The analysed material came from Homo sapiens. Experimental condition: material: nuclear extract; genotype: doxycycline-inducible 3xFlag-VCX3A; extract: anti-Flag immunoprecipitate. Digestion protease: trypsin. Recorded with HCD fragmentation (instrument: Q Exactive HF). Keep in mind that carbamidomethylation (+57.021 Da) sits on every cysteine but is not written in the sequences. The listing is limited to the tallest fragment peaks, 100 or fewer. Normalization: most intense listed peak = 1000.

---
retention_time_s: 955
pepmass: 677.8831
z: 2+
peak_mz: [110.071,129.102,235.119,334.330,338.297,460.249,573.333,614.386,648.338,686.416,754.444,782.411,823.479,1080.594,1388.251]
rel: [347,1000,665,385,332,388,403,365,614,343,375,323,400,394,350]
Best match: KFQQHILGQQK
Reliability: confident
Precursor mass error: -0.1 ppm | Intensity explained: 49% | Cleavages seen: 5 of 10
Labelled peaks:
- 129.102: y_1-H2O
- 573.333: y_5
- 823.479: y_7
- 1080.594: b_9
- 460.249: y_4
- 110.071: imm. H
- 686.416: y_6